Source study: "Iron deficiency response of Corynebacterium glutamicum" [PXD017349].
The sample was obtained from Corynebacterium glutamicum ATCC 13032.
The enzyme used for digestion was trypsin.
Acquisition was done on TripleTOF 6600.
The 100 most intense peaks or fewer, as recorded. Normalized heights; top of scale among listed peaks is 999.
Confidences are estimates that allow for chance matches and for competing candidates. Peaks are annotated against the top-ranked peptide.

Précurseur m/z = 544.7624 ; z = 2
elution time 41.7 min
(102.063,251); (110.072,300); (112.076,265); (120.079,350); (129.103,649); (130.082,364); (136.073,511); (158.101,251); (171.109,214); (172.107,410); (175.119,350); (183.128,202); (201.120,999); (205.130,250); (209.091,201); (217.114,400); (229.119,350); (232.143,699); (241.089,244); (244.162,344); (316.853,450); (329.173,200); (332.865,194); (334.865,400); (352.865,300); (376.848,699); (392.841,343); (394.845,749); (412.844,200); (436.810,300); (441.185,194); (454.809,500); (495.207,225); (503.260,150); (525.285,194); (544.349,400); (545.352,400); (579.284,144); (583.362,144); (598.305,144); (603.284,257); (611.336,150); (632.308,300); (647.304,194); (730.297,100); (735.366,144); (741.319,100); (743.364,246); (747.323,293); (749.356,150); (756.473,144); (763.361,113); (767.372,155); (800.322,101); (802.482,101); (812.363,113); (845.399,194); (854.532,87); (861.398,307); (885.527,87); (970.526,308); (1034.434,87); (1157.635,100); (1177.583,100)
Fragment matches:
* 175.12 = y_1+
* 201.12 = a_2+
* 229.12 = b_2+
* 232.14 = y_2+
* 503.26 = y_5+
* 632.31 = y_6+
* 730.30 = y_7-NH3+
* 747.32 = y_7+
Candidate sequences: {"DLLDEGVDGR": "high, 99%"}
Modified residues: none; Precursor error: -4.0 ppm; Intensity explained: 18%; Bond coverage: 6 of 9; Protein: Phosphoglycerate kinase (pgk, Q01655); Protein positions: 8-17; Organism: Corynebacterium glutamicum; Observed mass: 1087.510 Da